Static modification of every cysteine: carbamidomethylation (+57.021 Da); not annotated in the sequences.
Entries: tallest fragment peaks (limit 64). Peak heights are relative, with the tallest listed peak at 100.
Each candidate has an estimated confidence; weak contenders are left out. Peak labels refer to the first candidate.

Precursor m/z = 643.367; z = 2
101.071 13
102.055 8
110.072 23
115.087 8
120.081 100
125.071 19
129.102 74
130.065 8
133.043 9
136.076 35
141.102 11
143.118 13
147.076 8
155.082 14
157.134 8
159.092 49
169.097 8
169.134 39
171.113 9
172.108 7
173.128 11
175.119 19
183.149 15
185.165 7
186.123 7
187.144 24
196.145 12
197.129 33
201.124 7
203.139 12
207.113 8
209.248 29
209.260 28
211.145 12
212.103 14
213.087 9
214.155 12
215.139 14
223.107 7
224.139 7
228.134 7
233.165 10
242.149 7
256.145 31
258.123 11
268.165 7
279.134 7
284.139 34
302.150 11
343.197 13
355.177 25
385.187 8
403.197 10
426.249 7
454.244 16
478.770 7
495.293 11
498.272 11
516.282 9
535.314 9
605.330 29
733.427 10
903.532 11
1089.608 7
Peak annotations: y2 +IA at 203.139 | y6 at 605.330 | y7 +K at 733.427 | y9 +AV at 903.532 | y10 +W at 1089.608 | b2 +VP at 197.129 | b4 +WA at 454.244 | a2 at 169.134 | a4 at 426.249 | internal-PGF at 302.150 | internal-PWA at 355.177 | internal-PGFT at 403.197 | internal-PGFTI at 516.282 | F immonium at 120.081 | W immonium at 159.092
Potential peptides:
1. VPWAVKPGFTIA (leaning, 70%)

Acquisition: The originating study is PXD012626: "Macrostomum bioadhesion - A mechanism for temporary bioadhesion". Taxon: Macrostomum lignano. Sample details: strain: DV1. Proteolysis was carried out with trypsin. Setup: Q Exactive, HCD.